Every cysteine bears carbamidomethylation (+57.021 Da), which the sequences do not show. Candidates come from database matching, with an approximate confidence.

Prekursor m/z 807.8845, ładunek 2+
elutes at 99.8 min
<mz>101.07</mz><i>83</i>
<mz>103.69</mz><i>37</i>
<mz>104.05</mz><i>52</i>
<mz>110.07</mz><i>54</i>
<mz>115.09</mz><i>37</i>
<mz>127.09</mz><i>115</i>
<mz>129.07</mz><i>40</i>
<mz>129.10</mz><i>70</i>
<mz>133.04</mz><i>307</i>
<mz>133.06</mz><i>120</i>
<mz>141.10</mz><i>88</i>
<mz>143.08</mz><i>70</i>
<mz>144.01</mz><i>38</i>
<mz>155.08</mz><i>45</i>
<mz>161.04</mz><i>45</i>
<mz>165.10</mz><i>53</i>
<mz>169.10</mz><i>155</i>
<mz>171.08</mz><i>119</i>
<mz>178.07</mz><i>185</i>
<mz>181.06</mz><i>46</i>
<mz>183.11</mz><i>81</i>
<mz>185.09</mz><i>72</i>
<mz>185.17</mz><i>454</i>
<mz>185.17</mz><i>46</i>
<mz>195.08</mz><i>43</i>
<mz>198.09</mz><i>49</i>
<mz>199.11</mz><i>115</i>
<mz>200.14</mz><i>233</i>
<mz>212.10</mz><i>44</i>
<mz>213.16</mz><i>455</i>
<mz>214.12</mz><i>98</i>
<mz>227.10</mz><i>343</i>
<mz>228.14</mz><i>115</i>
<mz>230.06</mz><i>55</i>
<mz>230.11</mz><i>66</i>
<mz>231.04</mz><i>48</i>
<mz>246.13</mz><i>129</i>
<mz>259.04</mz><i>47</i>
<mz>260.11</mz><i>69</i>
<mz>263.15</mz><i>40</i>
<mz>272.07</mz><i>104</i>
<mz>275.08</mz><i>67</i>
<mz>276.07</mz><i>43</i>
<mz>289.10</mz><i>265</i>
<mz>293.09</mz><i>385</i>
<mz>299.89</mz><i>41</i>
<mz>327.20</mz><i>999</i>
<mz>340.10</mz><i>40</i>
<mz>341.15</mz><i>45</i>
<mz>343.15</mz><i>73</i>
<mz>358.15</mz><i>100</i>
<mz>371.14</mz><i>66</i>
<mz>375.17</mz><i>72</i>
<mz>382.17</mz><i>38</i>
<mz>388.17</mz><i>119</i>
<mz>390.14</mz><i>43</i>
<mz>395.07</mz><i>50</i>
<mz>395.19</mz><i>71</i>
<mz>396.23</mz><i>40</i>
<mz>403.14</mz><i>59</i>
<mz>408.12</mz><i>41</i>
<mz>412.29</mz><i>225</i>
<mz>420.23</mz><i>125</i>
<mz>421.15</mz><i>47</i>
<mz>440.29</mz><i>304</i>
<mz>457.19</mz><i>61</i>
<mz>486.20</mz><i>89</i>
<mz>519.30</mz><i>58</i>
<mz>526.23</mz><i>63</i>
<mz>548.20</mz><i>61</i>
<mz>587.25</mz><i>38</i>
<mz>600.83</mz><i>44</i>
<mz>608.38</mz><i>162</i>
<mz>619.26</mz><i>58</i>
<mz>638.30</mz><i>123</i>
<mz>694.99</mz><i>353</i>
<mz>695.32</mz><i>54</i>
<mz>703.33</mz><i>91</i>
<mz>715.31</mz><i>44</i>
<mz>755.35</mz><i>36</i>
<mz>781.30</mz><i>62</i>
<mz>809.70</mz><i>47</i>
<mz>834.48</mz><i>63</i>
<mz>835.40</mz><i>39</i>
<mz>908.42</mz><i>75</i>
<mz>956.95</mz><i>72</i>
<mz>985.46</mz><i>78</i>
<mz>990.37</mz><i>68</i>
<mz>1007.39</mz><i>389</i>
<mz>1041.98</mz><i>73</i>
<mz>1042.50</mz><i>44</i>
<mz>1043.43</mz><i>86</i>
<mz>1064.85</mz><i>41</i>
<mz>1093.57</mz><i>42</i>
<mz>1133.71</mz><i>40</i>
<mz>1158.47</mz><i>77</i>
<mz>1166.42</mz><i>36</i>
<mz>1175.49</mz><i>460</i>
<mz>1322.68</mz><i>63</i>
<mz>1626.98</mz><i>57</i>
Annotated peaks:
mz,ion
101.07,imm. Q
104.05,imm. M
133.04,imm. C(cam)
133.06,y1
185.17,a2
213.16,b2
275.08,y2-H2O
276.07,y2-NH3
293.09,y2
327.20,b3
358.15,internal PEM
390.14,internal TQC
395.19,internal PAPE
396.23,internal NIPA
403.14,y3-H2O
412.29,a4
421.15,y3
440.29,b4
486.20,internal PEMQ
526.23,internal PAPEM
587.25,internal PEMQT
608.38,b6
715.31,internal PEMQTQ
781.30,y6
834.48,b8
990.37,y8-NH3
1007.39,y8
1093.57,b10
1158.47,y10-NH3
1175.49,y10
1322.68,b12
Candidate: IVNIPAPEMQTQCN, probability 99%
Molecular formula: C67H111N19O23S2; Theoretical neutral mass: 1613.7542 Da; Intensity explained: 49%; Bonds covered: 9 of 13; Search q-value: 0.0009; Termini: one end was not made by the enzyme

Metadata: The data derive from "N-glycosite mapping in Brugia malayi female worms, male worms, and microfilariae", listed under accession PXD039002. Taxon: Brugia malayi. Experimental condition: material: whole worms; time: adult male; treatment: PNGase F deglycosylation in 18O water; extract: total tryptic peptides (no enrichment). Enzyme used for proteolysis: trypsin. Instrument of acquisition: Q Exactive.